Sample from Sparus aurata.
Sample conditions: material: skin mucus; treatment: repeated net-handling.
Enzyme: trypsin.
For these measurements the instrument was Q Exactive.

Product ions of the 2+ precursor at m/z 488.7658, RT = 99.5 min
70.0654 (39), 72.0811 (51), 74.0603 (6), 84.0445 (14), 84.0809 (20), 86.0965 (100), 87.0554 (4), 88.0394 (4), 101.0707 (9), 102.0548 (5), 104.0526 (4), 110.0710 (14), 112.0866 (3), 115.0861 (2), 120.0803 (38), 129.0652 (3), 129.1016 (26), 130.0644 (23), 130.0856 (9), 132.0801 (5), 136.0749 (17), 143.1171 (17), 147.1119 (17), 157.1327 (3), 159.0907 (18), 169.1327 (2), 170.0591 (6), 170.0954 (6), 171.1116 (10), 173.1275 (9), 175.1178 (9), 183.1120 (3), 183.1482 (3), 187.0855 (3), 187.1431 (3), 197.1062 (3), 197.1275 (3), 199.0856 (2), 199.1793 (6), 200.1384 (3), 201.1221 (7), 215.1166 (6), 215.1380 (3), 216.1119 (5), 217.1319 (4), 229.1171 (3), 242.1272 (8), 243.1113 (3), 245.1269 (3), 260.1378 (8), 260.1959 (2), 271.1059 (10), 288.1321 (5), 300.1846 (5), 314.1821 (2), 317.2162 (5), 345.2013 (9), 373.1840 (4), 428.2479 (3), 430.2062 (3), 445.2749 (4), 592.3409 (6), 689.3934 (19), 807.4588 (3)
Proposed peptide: WTPFQGLK
Assignment confidence: 0.99
PTMs: none
Chemical formula: C48H69N11O11
Monoisotopic mass: 975.5178 Da
Share of listed intensity explained: 61%
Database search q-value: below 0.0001
Protein: Multifunctional protein CAD (CAD, A0A671UBA5)
Stretches of unproven order: W1-T2
Fragment matches:
70.0654  immonium P
74.0603  immonium T
84.0445  immonium Q-17
84.0809  immonium K-17
86.0965  immonium L/I
101.0707  immonium Q
120.0803  immonium F
129.1016  y1-18
130.0856  y1-17
143.1171  internal GL-28
147.1119  y1
159.0907  immonium W
171.1116  internal GL
217.1319  internal PF-28
245.1269  internal PF
260.1378  a2
260.1959  y2
288.1321  b2
317.2162  y3
345.2013  y6^2+
373.1840  internal PFQ
428.2479  y4-17
430.2062  internal PFQG
445.2749  y4
592.3409  y5
689.3934  y6